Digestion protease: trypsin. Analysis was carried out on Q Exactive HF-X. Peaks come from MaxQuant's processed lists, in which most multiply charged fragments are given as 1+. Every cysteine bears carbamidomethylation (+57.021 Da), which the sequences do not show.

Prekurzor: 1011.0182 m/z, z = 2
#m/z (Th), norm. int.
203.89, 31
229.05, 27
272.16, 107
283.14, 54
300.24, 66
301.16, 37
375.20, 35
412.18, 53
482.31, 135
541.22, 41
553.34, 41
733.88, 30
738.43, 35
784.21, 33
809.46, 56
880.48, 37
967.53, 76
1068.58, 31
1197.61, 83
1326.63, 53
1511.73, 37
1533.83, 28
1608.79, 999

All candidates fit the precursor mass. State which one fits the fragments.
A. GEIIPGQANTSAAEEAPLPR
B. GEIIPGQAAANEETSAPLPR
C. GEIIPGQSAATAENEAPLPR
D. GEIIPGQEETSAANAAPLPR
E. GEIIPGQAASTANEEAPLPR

Option D, GEIIPGQEETSAANAAPLPR. The b and y ion matches total 4 for A, 4 for B, 4 for C, 10 for D and 4 for E.

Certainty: 0.99
Ions assigned: 272.16 -> a3; 283.14 -> internal-PGQ; 412.18 -> internal-PGQE; 482.31 -> y4; 541.22 -> internal-PGQEE; 553.34 -> y5; 738.43 -> y7; 809.46 -> y8; 880.48 -> y9; 967.53 -> y10; 1068.58 -> y11; 1197.61 -> y12; 1511.73 -> y15; 1608.79 -> y16